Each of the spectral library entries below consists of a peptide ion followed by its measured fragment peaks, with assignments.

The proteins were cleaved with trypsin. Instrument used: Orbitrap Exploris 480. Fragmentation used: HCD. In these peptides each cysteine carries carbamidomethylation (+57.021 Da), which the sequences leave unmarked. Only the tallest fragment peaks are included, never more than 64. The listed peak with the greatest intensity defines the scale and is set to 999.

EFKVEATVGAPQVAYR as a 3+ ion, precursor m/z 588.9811
101.071 38 Q immonium
102.055 55 a1
115.087 41
120.081 219 F immonium
129.102 91
143.118 248 int. VA-CO
147.113 51
157.133 316
159.092 58
171.113 101 int. VA
173.129 43 int. TV-CO
175.119 122 y1
183.113 46 int. TV-H2O
185.128 134
191.118 57
200.139 365 int. QV-CO
201.123 68 int. TV
219.112 47
226.118 147 int. PQ
228.134 216 int. QV
229.118 49 int. VE
244.093 38
285.156 105
300.155 201 int. VEA
325.186 46 int. PQV
338.183 42 y2
356.192 121
358.690 55 y6-NH3²⁺
367.203 372 y6²⁺
409.221 106 y3
492.258 38
508.288 217 y4
517.272 43
521.268 131
619.321 39 y5-NH3
632.299 125
636.346 171 y5
655.323 74
686.353 50 b6-H2O
706.386 103
707.347 267
716.370 39 y6-NH3
733.398 999 y6
746.383 43
760.407 49
761.394 76
763.339 177
769.388 79
787.398 161 b7-H2O
802.392 62
804.429 70 y7
805.422 168
820.433 111
844.427 42 y8-NH3
861.457 377 y8
876.423 97
891.464 50
934.476 47
948.491 293
960.465 125
961.500 96 b9
991.449 246
1014.529 40 b10-H2O
1032.536 40 b10
How sure: 99%